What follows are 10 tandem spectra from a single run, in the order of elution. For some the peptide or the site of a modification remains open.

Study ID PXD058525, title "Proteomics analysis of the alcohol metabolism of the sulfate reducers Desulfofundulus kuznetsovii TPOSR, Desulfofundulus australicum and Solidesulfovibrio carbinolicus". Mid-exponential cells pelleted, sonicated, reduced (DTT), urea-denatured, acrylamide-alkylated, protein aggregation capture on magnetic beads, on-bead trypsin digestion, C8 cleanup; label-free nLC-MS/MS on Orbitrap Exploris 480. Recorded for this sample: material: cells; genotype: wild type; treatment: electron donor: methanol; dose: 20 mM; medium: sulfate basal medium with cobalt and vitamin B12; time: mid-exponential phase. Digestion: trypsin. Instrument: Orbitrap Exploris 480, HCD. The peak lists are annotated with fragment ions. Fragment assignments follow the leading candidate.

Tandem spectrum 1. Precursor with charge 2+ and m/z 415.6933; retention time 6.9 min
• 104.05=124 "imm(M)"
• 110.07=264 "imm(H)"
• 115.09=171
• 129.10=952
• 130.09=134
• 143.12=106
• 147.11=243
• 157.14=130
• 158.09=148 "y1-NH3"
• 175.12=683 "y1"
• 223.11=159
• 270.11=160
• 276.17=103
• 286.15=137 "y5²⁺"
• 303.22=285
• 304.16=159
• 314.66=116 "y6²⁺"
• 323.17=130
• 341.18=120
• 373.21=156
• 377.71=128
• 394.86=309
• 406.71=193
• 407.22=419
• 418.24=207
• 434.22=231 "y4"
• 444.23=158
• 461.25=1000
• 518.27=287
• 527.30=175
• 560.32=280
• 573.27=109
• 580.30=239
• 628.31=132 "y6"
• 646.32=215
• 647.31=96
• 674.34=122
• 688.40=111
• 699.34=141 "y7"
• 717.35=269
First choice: MAGHMGAR (confidence 0.90)
Modifications: none
Chemical formula: C32H55N13O9S2
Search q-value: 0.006
Order taken from the database: M5-A7

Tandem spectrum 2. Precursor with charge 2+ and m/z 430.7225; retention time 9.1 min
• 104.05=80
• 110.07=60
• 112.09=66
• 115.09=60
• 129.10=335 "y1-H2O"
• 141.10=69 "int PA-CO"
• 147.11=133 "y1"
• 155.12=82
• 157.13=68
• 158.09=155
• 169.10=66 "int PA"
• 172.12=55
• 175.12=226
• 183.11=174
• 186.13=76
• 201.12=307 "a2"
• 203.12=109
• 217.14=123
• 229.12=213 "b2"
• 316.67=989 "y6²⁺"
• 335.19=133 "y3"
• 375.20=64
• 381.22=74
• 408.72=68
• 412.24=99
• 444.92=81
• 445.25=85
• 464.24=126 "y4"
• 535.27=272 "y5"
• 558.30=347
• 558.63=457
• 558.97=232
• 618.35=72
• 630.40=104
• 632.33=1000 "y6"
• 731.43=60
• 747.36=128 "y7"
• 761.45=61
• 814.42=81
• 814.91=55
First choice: LDPAESTK (confidence 0.98)
Modifications: none
Chemical formula: C36H61N9O15
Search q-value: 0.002
Order taken from the database: S6-T7

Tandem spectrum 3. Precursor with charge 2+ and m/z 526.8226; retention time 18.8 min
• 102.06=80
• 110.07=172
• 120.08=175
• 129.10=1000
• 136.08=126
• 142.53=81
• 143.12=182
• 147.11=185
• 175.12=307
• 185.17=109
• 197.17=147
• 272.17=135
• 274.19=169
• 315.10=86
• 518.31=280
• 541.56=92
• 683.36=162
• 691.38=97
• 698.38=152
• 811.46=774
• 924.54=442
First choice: no peptide assigned

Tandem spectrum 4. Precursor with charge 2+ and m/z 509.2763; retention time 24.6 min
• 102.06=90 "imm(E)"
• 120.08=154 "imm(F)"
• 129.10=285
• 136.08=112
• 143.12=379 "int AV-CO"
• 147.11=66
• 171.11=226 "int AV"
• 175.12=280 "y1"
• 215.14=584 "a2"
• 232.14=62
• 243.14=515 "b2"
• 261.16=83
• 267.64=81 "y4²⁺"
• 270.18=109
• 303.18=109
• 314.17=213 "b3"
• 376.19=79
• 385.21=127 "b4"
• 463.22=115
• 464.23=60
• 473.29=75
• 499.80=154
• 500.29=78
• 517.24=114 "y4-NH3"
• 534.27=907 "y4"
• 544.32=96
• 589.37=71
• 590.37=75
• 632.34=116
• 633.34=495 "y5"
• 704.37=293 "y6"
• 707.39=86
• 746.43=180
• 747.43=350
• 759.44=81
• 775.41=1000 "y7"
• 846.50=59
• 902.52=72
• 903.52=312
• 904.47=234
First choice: LEAAVPFDR (confidence 0.90)
Modifications: none
Chemical formula: C46H72N12O14
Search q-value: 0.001
Order taken from the database: L1-E2, P6-D8

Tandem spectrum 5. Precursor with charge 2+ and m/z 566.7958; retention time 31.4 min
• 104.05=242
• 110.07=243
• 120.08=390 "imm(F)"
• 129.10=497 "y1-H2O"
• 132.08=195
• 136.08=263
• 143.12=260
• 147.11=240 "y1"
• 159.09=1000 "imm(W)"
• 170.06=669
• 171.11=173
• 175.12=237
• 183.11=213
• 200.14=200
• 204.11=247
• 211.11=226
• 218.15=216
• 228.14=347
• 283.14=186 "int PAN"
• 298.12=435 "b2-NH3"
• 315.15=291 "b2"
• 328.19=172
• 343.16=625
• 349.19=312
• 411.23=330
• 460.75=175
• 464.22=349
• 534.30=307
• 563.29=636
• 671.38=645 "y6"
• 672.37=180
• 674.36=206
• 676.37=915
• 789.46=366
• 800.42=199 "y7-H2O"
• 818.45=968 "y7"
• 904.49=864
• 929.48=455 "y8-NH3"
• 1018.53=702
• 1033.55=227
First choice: WQFPANLEK (confidence 0.70) or anything else (confidence 0.30)
Likely interfering peptide: INDLLVDMAK [z=2] - y2 218.15, b2 228.14, b3 343.16, y4 464.22, y5 563.29, y6 676.37, y7 789.46, y9 1018.53

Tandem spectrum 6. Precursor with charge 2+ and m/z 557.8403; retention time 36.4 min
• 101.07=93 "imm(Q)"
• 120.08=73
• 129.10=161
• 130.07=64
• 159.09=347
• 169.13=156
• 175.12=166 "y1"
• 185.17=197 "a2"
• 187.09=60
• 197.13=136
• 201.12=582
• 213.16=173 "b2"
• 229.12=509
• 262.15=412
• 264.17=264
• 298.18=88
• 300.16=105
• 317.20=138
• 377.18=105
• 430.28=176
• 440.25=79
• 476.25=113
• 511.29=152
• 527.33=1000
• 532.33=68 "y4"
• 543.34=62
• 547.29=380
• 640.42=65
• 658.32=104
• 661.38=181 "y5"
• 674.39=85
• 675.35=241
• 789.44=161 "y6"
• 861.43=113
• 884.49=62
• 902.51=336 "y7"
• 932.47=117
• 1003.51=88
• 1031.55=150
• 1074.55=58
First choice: VILQELMLR (confidence 0.90)
Modifications: none
Chemical formula: C50H91N13O13S
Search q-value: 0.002
Order taken from the database: V1-I2, L6-L8
Likely interfering peptide: DLAPVTAAAWQAVDSR [z=3] - b2 229.12, y2 262.15, b3 300.16, y3 377.18, y4 476.25, y5 547.29, y6 675.35, y7 861.43, y9 1003.51

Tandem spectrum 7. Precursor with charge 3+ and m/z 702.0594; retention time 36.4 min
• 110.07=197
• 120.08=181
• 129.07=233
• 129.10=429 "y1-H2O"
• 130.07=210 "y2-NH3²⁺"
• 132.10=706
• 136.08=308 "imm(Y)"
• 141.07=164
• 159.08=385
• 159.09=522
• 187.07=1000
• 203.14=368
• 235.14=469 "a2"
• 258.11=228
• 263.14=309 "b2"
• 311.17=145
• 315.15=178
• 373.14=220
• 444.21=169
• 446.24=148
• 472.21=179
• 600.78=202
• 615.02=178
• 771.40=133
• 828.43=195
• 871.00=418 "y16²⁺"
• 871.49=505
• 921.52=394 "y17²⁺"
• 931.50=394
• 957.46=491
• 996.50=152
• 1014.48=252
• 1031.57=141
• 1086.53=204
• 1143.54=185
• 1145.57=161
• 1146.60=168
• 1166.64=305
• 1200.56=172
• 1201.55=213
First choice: YVTPALKELEDKLLASGEK (confidence 0.60) or anything else (confidence 0.40)

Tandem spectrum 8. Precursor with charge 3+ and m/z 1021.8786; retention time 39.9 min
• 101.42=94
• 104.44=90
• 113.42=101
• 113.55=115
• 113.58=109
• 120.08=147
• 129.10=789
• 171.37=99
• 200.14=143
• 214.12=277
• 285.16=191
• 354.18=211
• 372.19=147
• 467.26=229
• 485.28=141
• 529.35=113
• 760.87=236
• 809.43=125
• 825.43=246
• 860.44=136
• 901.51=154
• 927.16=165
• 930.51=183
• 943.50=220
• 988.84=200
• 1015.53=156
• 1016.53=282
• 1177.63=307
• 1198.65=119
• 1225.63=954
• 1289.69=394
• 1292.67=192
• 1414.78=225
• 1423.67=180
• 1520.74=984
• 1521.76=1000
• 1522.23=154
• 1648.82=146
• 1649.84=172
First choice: unknown
Seems to contain ions of: VNASIKPSALFSQAKPMDFEGSVEGILAR [z=3] - b2 214.12, b3 285.16, b4 372.19, y5 529.35, y9 901.51, y11 1177.63, y14 1520.74

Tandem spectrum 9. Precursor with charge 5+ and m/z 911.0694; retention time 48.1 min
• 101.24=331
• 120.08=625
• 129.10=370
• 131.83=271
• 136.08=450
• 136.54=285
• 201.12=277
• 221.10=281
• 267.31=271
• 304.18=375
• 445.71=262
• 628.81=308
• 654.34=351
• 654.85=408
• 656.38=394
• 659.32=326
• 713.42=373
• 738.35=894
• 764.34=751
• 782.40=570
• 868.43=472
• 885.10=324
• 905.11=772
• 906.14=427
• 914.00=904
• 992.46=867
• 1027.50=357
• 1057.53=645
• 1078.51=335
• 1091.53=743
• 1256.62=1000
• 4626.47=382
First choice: unknown

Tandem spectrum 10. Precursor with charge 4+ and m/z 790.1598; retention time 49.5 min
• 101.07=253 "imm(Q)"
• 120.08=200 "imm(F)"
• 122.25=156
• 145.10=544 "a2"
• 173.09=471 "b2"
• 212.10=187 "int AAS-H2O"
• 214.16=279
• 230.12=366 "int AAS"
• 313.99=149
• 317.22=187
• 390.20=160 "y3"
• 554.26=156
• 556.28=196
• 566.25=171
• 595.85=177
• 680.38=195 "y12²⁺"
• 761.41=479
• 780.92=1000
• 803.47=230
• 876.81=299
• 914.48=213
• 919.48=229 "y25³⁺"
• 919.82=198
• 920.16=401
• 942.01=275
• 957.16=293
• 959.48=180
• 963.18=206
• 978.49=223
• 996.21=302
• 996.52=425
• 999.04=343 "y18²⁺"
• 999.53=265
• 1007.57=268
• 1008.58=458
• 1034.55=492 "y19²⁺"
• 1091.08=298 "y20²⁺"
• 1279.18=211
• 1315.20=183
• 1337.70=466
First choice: TATQEAFDLLADAASRHPAFDSILLLNEK (confidence 0.85) or anything else (confidence 0.15)
Modifications: none
Chemical formula: C140H221N37O46
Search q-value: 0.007
Order taken from the database: T1-A2, T3-Q4, E5-L9, D12-H17, P18-L26, N27-K29